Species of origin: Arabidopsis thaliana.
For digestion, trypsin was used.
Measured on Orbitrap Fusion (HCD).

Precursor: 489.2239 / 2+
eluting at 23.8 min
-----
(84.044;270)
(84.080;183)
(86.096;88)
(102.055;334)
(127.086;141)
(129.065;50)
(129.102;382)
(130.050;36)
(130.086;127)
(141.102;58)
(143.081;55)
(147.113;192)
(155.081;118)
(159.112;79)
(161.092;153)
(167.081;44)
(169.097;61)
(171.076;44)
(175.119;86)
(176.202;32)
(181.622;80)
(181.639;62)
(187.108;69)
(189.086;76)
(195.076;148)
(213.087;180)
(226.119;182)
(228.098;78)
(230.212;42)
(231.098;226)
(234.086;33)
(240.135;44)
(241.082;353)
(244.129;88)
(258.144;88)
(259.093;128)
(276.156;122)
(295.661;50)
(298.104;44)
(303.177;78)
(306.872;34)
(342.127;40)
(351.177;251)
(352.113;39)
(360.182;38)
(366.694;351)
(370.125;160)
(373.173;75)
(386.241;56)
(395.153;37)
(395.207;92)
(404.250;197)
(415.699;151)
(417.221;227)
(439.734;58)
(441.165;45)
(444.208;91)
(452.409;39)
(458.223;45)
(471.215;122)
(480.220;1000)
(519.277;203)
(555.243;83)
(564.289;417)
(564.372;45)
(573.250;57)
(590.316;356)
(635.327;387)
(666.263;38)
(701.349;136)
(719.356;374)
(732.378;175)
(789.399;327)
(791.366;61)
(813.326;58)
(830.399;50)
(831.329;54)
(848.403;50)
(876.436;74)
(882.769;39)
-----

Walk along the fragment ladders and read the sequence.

For the precursor at m/z 489.2239 in charge state 2+, the neutral mass is 976.433 Da.

Stepping through the y ions from the C-terminus, beginning from water plus a proton (19.018):
y1 147.113: +128.095 = K
y2 276.156: +129.043 = E
y3 404.250: +128.094 = K
y4 519.277: +115.027 = D
y5 590.316: +71.039 = A
y6 719.356: +129.040 = E
y7 848.403: +129.047 = E
Intact peptide (MH+) less the final y ion: 129.04 = E

Reading from the N-terminal end, the b series starts at a proton (1.007):
b2 259.093: +258.086 = a mass that would fit E + E
b ion 831.329: +572.236 = a gap that this step does not resolve
End of the b ladder to MH+ - H2O: 128.10 = K

The peptide matched here is EEEADKEK; its mass is calculated as 976.435 Da.

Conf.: 99%
Peak assignments: E-H2O immonium (84.044), K-NH3 immonium (84.080), a1 (102.055), y1-H2O (129.102), y1-NH3 (130.086), y1 (147.113), a2 (231.098), b2-H2O (241.082), int(DK) (244.129), y2-H2O (258.144), b2 (259.093), y2 (276.156), y5^2+ (295.661), y6-H2O^2+ (351.177), y6^2+ (360.182), b3-H2O (370.125), int(DKE) (373.173), y3-H2O (386.241), y3 (404.250), y7-H2O^2+ (415.699), b4-H2O (441.165), int(EADK) (444.208), p-H2O^2+ (480.220), y4 (519.277), y5 (590.316), y6-H2O (701.349), y6 (719.356), b7-H2O (813.326), b7 (831.329), y7 (848.403)